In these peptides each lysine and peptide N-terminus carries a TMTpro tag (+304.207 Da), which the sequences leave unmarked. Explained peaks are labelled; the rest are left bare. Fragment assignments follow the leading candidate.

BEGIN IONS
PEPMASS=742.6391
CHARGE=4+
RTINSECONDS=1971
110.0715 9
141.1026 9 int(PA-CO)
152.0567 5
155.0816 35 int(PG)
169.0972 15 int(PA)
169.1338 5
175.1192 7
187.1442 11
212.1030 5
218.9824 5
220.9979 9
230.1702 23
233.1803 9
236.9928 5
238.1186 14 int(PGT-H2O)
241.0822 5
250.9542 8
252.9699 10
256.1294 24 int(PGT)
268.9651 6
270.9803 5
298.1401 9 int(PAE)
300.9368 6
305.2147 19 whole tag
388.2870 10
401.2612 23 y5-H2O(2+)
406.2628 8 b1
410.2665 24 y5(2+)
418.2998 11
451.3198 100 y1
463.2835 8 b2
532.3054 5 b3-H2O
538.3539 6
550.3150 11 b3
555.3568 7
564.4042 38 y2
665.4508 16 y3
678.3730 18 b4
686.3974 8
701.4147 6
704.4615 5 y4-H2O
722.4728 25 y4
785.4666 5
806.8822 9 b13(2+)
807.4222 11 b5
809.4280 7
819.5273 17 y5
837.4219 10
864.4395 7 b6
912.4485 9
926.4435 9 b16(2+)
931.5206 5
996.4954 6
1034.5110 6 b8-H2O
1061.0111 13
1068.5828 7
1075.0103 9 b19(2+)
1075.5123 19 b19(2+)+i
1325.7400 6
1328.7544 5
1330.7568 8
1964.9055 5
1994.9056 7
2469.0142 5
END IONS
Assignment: TGSQEGTSMEGSRPAAPAEPGTLK
Assignment confidence: 99%
PTMs: only the fixed ones | Precursor error: +0.3 ppm | Share of listed intensity explained: 64% | Protein match: Protein HID1 (HID1, Q8IV36) | Residues: 591-614 | Species: Homo sapiens

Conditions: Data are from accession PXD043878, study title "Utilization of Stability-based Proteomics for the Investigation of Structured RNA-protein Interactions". The sample material stems from Homo sapiens. Conditions of this sample: strain: LNCaP; material: nuclear lysate. Digestion of the proteins employed trypsin. Instrument = Orbitrap Exploris 480; fragmentation = HCD.